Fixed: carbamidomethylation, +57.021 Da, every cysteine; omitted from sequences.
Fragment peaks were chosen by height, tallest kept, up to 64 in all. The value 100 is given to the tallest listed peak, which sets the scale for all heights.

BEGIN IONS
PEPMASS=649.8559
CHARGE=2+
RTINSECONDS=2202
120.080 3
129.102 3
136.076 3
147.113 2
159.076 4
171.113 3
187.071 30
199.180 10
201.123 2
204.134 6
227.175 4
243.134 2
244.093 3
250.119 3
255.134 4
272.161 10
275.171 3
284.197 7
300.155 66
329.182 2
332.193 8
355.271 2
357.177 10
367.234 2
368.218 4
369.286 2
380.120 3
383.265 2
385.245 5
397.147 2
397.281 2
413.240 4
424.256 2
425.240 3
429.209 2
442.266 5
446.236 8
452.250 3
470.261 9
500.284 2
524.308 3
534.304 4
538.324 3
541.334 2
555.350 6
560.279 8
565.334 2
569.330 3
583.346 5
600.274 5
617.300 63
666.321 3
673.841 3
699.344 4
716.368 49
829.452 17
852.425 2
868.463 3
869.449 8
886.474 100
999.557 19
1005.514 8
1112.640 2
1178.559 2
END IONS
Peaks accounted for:
ion	m/z
y1 +K	147.113
y2 +G	204.134
y3 +A	275.171
y4 +G	332.193
y5 +N	446.236
y6 +N	560.279
y7 +G	617.300
y8 +V	716.368
y9 +L	829.452
y10 +G	886.474
y11 +I	999.557
y11(2+)	500.284
y12 +L	1112.640
b2 +GE	187.071
b3 +L	300.155
b4 +I	413.240
b5 +G	470.261
b6 +L	583.346
y1-H2O	129.102
y5-NH3	429.209
y7-NH3	600.274
y8-NH3	699.344
y10-NH3	869.449
b5-H2O	452.250
b6-H2O	565.334
a2	159.076
a3	272.161
a4	385.245
a5	442.266
a6	555.350
int IG	171.113
int LI-CO	199.180
int LI	227.175
int EL	243.134
int LIG	284.197
int IGLV	383.265
int LIGL	397.281
Ranking:
  GELIGLVGNNGAGK (confidence 99%)
Chemical formula: C55H95N17O19 | Share of listed intensity explained: 85% | Cleavages seen: 12 of 13 | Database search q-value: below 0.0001 | Observed mass: 1297.697 Da | Residues the ladder does not order: G1-E2

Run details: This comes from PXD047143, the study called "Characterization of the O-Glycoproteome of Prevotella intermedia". Sample organism: Prevotella intermedia ATCC 25611 = DSM 20706. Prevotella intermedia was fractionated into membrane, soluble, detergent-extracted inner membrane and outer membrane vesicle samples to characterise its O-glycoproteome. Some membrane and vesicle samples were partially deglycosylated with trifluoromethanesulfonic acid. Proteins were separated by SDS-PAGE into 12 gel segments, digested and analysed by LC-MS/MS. Sample details: strain: ATCC 25611. enzyme=trypsin. The data come from Orbitrap Fusion Lumos.